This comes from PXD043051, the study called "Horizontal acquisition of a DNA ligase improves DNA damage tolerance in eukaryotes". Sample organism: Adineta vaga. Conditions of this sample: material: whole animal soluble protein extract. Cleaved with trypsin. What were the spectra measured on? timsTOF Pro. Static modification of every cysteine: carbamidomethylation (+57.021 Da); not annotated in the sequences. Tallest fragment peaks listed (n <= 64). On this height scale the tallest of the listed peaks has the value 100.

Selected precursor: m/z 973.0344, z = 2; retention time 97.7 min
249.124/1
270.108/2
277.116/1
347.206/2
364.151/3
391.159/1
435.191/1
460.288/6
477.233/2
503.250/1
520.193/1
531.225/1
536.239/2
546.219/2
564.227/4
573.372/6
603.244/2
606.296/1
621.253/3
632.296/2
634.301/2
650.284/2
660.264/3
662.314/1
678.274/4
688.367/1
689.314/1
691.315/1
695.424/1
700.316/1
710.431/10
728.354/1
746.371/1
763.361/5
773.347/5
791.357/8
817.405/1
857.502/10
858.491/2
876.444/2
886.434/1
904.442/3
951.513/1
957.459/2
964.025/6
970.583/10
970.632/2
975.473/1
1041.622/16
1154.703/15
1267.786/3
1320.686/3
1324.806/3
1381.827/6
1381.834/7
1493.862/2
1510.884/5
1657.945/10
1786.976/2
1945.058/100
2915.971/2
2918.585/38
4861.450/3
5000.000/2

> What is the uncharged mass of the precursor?
Applying (m/z − 1.00728) × 2 yields 1944.054 Da.

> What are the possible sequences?
GTEFEGGIIALFHLLATR, probability 0.99

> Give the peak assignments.
ion	m/z
prec	1945.058
y9	1041.622
y10	1154.703
y6	710.431
y15	1657.945
y8	970.583
y7	857.502
b8	791.357
y13	1381.834
y5	573.372
y4	460.288
prec-H2O++	964.025
b8-H2O	773.347
y14	1510.884
a8	763.361
b7	678.274
b5	564.227
y12	1324.806
b6	621.253
y11	1267.786
b7-H2O	660.264
b9	904.442
b5-H2O	546.219
y16	1786.976
b3-H2O	270.108
y14-NH3	1493.862
b6-H2O	603.244
a5	536.239
y3	347.206
b10-H2O	957.459
a9	876.444
internal EF	277.116
b10	975.473
internal FEGG	391.159
b9-H2O	886.434
b4	435.191
internal EF-CO	249.124